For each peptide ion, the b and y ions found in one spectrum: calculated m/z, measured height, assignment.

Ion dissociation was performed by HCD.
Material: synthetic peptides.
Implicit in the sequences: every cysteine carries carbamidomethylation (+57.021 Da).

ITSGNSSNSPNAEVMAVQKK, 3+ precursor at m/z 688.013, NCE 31
147.1128 79 y1
215.1390 92 b2
275.2078 30 y2
403.2664 25 y3
502.3347 29 y4
573.3719 36 y5
607.8317 61 y11^2
704.4124 78 y6
708.3692 26 y13^2
795.4012 33 y15^2
803.4808 72 y7
880.9334 36 y17^2
924.4495 100 y18^2
932.5234 29 y8
974.9733 36 y19^2
1003.5605 43 y9
1214.6561 51 y11

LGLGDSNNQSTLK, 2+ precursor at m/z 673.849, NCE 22
147.1128 23 y1
171.1128 14 b2
260.1969 14 y2
284.1969 19 b3
341.2183 10 b4
361.2445 9 y3
448.2766 23 y4
456.2453 25 b5
532.2543 12 y10^2
588.7964 100 y11^2
617.3071 64 y12^2
657.3203 7 b7
690.3781 11 y6
804.4210 15 y7
891.4531 43 y8
1006.4800 33 y9
1063.5015 90 y10
1176.5854 6 y11
1200.5854 12 b12
1233.6069 10 y12

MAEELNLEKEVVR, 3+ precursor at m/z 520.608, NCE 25
175.1190 2 y1
203.0849 20 b2
274.1874 1 y2
315.7003 1 y5^2
332.1275 3 b3
373.2558 1 y3
380.2216 1 y6^2
436.7636 1 y7^2
461.1701 1 b4
493.7851 5 y8^2
502.2984 3 y4
550.3271 10 y9^2
574.2542 1 b5
594.2842 1 b10^2
614.8484 18 y10^2
630.3933 3 y5
679.3698 90 y11^2
688.2971 1 b6
714.8883 100 y12^2
759.4359 2 y6
801.3811 1 b7
872.5200 1 y7
930.4237 1 b8
986.5629 1 y8
1099.6470 1 y9
1228.6896 1 y10
1286.6296 1 b11

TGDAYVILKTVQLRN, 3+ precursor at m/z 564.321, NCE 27
133.0608 5 y1
159.0764 38 b2
265.6559 1 y4^2
274.1034 47 b3
289.1619 3 y2
345.1405 18 b4
365.7140 1 y6^2
402.2459 6 y3
429.7614 16 y7^2
486.3035 19 y8^2
508.2038 9 b5
530.3045 16 y4
531.7951 1 b10^2
542.8455 40 y9^2
592.3797 73 y10^2
607.2722 7 b6
629.3729 9 y5
673.9114 78 y11^2
709.4299 55 y12^2
720.3563 4 b7
730.4206 33 y6
766.9434 100 y13^2
795.4541 86 y14^2
833.4404 1 b8
858.5156 16 y7
971.5997 10 y8
1062.5830 1 b10
1084.6837 6 y9
1183.7521 1 y10

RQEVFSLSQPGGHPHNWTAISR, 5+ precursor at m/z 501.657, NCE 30
175.1190 5 y1
207.6084 2 b3^2
257.1426 1 b4^2
262.1510 4 y2
285.1670 9 b2
375.2350 6 y3
414.2096 61 b3
446.2722 13 y4
474.2509 3 b8^2
477.2410 20 y13^3
492.7541 3 y8^2
513.2780 59 b4
541.2805 9 y9^2
547.3198 10 y5
609.8100 2 y10^2
638.3207 4 y11^2
660.3464 16 b5
666.8314 9 y12^2
715.3578 100 y13^2
733.3992 4 y6
747.3784 9 b6
748.3750 3 b20^3
822.9031 16 y15^2
847.4421 5 y7
922.9612 1 y17^2
984.5010 3 y8
1081.5537 17 y9

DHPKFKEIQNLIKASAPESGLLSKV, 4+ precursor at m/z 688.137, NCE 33
118.0863 9 y1
246.1812 18 y2
253.0931 100 b2
333.2133 17 y3
350.1459 3 b3
446.2973 11 y4
465.2687 33 y9^2
498.2691 3 b8^2
554.9824 2 b14^3
559.3813 3 y5
562.2984 4 b9^2
616.4028 7 y6
619.3198 6 b10^2
643.8694 2 y13^2
675.8619 12 b11^2
683.0372 4 b18^3
703.4349 18 y7
731.0551 5 b20^3
732.4039 15 b12^2
753.4042 3 b6
796.4514 3 b13^2
831.9699 3 b14^2
832.4775 13 y8
833.1511 12 y23^3
911.0045 8 b16^2
929.5302 24 y9
1000.5673 5 y10
1087.5994 7 y11
1096.0790 8 b20^2
1152.6210 5 b21^2
1158.6365 5 y12

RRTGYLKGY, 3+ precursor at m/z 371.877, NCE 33
157.1084 7 b2^2
182.0812 100 y1
207.6322 2 b3^2
236.1430 10 b4^2
239.1026 32 y2
313.2095 2 b2
317.6746 46 b5^2
367.1976 12 y3
374.2166 31 b6^2
438.2641 84 b7^2
466.7749 16 b8^2
471.2786 4 b4
480.2816 5 y4
634.3420 15 b5
747.4260 8 b6

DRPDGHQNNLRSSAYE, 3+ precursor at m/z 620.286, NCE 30
148.0604 46 y1
272.1353 4 b2
311.1237 29 y2
339.6513 13 b6^2
369.1881 2 b3
403.6806 23 b7^2
460.7021 10 b8^2
484.2150 25 b4
517.7236 11 b9^2
541.2365 10 b5
574.2656 2 b10^2
591.2809 4 y10^2
652.3162 2 b11^2
659.8104 2 y11^2
678.2954 27 b6
688.3211 9 y12^2
712.3260 6 y6
739.3482 9 b13^2
774.8668 100 b14^2
794.3610 5 y14^2
825.4101 6 y7
856.3984 48 b15^2
939.4531 7 y8
1053.4960 19 y9
1181.5546 7 y10

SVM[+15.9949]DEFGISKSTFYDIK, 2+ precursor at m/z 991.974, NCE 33
147.1128 64 y1
187.1077 31 b2
260.1969 100 y2
375.2238 49 y3
449.1701 30 b4
538.2871 45 y4
685.3555 43 y5
703.3718 26 y12^2
873.4352 51 y7
1001.5302 37 y8
1088.5623 78 y9
1258.6677 75 y11
1405.7362 43 y12

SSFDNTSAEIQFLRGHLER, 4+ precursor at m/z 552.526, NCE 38
175.0713 21 b2
175.1190 92 y1
440.7592 11 y7^2
514.2934 36 y8^2
578.3227 86 y9^2
611.3260 25 y5
634.8647 100 y10^2
699.3860 73 y11^2
734.9046 89 y12^2
778.4206 89 y13^2
828.9445 26 y14^2
885.9659 19 y15^2
943.4794 13 y16^2